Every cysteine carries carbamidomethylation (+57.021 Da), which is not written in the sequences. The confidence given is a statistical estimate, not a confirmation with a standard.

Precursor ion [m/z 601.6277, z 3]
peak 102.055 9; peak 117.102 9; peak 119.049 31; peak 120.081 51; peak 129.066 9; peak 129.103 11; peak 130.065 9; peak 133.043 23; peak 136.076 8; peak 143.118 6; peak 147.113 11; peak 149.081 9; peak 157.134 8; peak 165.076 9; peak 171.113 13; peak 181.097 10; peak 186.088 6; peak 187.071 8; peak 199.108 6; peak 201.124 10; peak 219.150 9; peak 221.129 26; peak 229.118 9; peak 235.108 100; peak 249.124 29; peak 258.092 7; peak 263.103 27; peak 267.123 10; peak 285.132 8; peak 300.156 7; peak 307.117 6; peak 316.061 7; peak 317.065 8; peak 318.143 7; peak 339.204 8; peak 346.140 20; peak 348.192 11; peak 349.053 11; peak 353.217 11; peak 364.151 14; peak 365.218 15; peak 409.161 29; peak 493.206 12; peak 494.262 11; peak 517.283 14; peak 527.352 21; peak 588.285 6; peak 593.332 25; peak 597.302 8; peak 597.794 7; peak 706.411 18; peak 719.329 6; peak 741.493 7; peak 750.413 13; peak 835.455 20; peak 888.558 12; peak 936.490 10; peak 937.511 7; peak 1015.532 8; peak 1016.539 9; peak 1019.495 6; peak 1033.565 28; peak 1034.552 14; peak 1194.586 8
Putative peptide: DFTFVCPTEIVEFAK
Match confidence: 99%
Alternatives: n/a
PTMs: only the fixed ones
Calculated monoisotopic mass: 1801.8597 Da
Error: +0.9 ppm
Source protein: Alkyl hydroperoxide reductase C (C7S16_1087, A0AAW9CZJ1)
Measured neutral mass: 1801.861 Da
Annotated peaks: imm E = 102.055, imm F = 120.081, y1-H2O = 129.103, imm C(cam) = 133.043, y1 = 147.113, int(PT-CO) = 171.113, int(PT-H2O) = 181.097, int(PT) = 199.108, y2-NH3 = 201.124, int(FT-CO) = 221.129, int(VE) = 229.118, a2 = 235.108, int(FT) = 249.124, int(CP) = 258.092, b2 = 263.103, b3-H2O = 346.140, y3-NH3 = 348.192, b3 = 364.151, y3 = 365.218, b4-H2O = 493.206, y4 = 494.262, y9(2+) = 517.283, y10-H2O(2+) = 588.285, y5 = 593.332, y10(2+) = 597.302, y6 = 706.411, y7 = 835.455, y8 = 936.490, y9-H2O = 1015.532, y9-NH3 = 1016.539, y9 = 1033.565

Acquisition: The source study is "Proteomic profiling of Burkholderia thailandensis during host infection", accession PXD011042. The study covers Homo sapiens and Burkholderia thailandensis. Sample details: extract: total lysate (input); fraction: gel band 9. Proteins were proteolysed with trypsin. Which instrument? Q Exactive.